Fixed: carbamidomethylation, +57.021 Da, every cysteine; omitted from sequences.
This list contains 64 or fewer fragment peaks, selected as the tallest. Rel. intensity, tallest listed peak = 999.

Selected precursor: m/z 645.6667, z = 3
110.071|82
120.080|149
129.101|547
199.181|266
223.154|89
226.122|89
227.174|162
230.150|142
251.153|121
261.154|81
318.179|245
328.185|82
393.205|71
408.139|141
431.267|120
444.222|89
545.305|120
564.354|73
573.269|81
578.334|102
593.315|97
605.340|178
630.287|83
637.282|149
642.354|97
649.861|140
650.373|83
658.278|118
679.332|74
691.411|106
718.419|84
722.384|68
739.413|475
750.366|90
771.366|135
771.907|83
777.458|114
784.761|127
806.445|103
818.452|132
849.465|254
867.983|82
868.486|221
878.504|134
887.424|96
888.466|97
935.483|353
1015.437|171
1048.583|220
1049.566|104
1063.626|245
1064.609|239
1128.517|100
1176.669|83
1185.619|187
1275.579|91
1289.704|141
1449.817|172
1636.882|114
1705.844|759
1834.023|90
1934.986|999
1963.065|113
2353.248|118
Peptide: TKYEDLHLEDLFIGNK
Est. probability: 0.99
Next best: none found
Molecular formula: C88H135N21O28; Calculated monoisotopic mass: 1933.9785 Da; Precursor mass error: -0.1 ppm; Share of listed intensity explained: 49%; Bonds covered: 12 of 15; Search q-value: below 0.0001; Residues the ladder does not order: T1-K2, E4-D5, N15-K16
Assignments: 1934.99 [parent] | 1705.84 [y14] | 129.10 [y1-H2O] | 935.48 [y8] | 318.18 [y3] | 1048.58 [y9] | 1185.62 [y10] | 120.08 [immonium F] | 637.28 [b5] | 230.15 [b2] | 408.14 [internal-YED] | 649.86 [y11++] | 431.27 [y4] | 691.41 [y6] | 806.45 [y7] | 578.33 [y5] | 593.32 [y10++] | 887.42 [b7] | 750.37 [b6] | 444.22 [b7++] | 771.91 [y13++] | 110.07 [immonium H] | 261.15 [y2] | 679.33 [b11++]

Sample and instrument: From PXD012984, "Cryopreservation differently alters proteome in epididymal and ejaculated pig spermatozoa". Species of origin: Sus scrofa domesticus. The study compares the proteome of fresh and frozen-thawed boar spermatozoa taken from the cauda epididymis and from the ejaculate of the same boars, which differ in how well they survive freezing. Four sperm sources (fresh and frozen-thawed, epididymal and ejaculated) were quantified by SWATH with three technical replicates each. Protein digestion was performed with trypsin. Which instrument? TripleTOF 5600.